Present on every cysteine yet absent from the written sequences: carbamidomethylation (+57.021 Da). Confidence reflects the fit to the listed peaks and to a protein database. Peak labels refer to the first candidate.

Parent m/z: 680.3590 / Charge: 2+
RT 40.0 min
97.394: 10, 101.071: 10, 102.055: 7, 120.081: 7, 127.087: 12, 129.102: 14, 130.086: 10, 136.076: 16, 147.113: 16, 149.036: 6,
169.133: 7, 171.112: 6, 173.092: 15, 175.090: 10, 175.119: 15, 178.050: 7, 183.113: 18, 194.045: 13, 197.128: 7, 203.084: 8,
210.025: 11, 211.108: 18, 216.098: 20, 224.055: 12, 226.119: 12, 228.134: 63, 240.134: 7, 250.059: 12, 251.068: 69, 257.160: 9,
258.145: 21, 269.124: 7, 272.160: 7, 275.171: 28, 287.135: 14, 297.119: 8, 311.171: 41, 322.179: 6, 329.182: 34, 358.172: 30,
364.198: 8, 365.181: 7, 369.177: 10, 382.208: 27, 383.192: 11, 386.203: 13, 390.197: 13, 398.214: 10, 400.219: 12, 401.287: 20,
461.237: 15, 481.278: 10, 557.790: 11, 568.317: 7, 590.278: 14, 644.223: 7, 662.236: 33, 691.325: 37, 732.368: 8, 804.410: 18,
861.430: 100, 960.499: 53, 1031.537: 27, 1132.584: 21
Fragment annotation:
  147.113 y1 +K
  275.171 y2 +Q
  390.197 y3 +D
  461.237 y4 +A
  590.278 y5 +E
  691.325 y6 +T
  804.410 y7 +L
  861.430 y8 +G
  960.499 y9 +V
  1031.537 y10 +A
  1132.584 y11 +T
  228.134 b2 +LN
  329.182 b3 +T
  400.219 b4 +A
  129.102 y1-H2O
  130.086 y1-NH3
  257.160 y2-H2O
  258.145 y2-NH3
  557.790 y11-H2O^2+
  211.108 b2-NH3
  311.171 b3-H2O
  382.208 b4-H2O
  383.192 b4-NH3
  481.278 b5-H2O
  171.112 internal-AV
  173.092 internal-TA
  216.098 internal-NT
  269.124 internal-NTA-H2O
  272.160 internal-TAV
  287.135 internal-NTA
  386.203 internal-NTAV
  101.071 imm(Q)
  102.055 imm(E)
Best match: LNTAVGLTEADQK
Probability correct: 99%
Molecular formula: C57H98N16O22
Calculated mass: 1358.7042 Da
Precursor mass error: -0.5 ppm
Source protein: PurE domain-containing protein (PLOB_00032840, A0ABN8P379)
Organism: Porites lobata
Order not shown by the fragments: L1-N2

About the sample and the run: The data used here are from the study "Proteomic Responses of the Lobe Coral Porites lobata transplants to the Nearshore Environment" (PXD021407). Species of origin: Porites lobata. The sample: material: coral fragment; extract: host S9 post-mitochondrial protein fraction, tryptic digest. Digestion of the proteins employed trypsin. Which instrument and fragmentation? Q Exactive and HCD.